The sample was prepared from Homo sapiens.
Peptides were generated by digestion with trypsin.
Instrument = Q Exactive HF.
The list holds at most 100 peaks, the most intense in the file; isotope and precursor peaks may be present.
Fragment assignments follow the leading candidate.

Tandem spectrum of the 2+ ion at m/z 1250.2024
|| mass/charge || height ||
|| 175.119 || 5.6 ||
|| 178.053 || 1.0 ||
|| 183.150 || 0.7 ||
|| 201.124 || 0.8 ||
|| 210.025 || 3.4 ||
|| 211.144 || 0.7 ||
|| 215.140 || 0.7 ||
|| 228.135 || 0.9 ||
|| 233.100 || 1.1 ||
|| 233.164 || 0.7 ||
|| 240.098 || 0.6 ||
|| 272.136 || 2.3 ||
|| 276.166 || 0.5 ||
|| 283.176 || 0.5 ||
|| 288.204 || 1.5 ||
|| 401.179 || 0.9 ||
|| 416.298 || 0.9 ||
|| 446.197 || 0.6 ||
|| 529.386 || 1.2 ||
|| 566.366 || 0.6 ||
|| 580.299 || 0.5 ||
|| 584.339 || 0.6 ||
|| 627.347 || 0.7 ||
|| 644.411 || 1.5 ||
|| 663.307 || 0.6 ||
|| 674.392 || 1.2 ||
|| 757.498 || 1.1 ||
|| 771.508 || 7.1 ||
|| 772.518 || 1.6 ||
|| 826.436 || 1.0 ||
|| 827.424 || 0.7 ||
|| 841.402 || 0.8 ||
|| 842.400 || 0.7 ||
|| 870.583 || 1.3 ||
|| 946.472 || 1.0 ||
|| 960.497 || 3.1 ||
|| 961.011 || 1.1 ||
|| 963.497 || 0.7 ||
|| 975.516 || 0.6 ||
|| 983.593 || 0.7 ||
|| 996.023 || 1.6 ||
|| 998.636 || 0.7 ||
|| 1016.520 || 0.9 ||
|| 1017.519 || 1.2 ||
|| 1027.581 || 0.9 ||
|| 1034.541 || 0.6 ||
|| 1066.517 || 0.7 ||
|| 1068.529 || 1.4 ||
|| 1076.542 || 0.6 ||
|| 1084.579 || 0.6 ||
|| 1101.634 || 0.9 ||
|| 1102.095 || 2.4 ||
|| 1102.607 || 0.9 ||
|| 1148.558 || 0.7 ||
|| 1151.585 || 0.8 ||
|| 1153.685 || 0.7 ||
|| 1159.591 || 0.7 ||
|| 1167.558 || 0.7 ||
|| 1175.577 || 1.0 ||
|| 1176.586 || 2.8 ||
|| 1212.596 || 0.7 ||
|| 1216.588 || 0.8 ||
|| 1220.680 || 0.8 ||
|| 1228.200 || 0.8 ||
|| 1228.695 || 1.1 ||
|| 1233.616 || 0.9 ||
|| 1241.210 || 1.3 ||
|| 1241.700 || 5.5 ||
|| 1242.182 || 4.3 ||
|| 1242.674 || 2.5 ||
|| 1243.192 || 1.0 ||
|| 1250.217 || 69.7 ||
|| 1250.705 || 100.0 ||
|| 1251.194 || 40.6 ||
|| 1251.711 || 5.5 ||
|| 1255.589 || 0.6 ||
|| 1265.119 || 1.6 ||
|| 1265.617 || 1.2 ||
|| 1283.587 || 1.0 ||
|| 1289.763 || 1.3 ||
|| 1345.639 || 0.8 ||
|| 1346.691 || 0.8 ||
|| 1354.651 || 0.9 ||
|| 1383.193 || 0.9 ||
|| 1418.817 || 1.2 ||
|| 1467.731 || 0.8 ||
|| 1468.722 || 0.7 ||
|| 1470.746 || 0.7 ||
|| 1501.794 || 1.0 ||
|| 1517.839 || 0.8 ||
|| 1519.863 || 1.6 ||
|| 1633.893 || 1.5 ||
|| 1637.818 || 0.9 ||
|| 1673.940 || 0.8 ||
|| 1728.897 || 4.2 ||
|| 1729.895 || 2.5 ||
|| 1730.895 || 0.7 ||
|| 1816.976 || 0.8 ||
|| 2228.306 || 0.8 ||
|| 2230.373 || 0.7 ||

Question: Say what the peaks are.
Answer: y1 +R = 175.119; y2 +T = 276.166; y7 = 771.508; y9 +PD = 983.593; y11 +GL = 1153.685; y17 = 1673.940; y22 = 2228.306; b2 +RD = 272.136; b3 +E = 401.179; b5 +LL = 627.347; b7 +AQ = 826.436; b8 +H = 963.497; b9 +A = 1034.541; b12 +AGA = 1233.616; b13 +L = 1346.691; b17 = 1728.897; y16-17 = 1519.863; b8-17 = 946.472; b9-18 = 1016.520; b9-17 = 1017.519; b12-17 = 1216.588; parent-18(2+) = 1241.210; parent-17(2+) = 1241.700; y7 13C = 772.518; b17 13C = 1729.895; b17 13C2 = 1730.895

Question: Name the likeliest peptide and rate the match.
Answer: RDELLAQHAAGALGLPDLVAVLTR (confident, 99%)